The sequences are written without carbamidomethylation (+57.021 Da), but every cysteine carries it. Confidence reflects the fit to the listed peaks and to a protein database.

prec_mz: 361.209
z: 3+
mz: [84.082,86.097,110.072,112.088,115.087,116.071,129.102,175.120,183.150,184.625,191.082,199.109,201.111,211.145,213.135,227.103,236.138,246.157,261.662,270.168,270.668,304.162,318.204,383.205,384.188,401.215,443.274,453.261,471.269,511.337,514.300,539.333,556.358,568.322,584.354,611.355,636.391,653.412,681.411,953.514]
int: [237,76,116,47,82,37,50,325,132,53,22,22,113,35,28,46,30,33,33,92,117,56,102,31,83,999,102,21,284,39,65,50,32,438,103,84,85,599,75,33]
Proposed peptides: {"RKGEPLPER": "very strong, 99%"}
Modified residues: none; Molecular formula: C46H80N16O14; Calculated monoisotopic mass: 1080.6040 Da; Backbone bonds with an ion: 5 of 8; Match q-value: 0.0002; Protein match: DUF5129 domain-containing protein (SRIMR7_04930, A0ABY3YVE8); Organism: Streptomyces rimosus; Order not shown by the fragments: R1-E4
Peak identities: 401.215 y3, 653.412 a6, 568.322 b5, 175.120 y1, 471.269 b4, 84.082 imm. K-NH3, 183.150 internal-PL-CO, 201.111 y3^2+, 443.274 a4, 611.355 y5, 384.188 y3-NH3, 86.097 imm. L/I, 681.411 b6, 514.300 y4, 304.162 y2, 112.088 imm. R-NH3, 227.103 internal-EP, 211.145 internal-PL, 383.205 y3-H2O, 236.138 b4^2+, 199.109 internal-EP-CO, 453.261 b4-H2O

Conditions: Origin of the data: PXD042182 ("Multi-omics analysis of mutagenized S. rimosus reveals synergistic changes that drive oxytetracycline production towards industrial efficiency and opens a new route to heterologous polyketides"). Species: Streptomyces rimosus subsp. rimosus. Recorded for this sample: material: cells. Proteolysis: trypsin. Tandem mass spectra were obtained on Q Exactive HF. Fragment m/z values are singly charged equivalents where a charge could be assigned, and as recorded otherwise.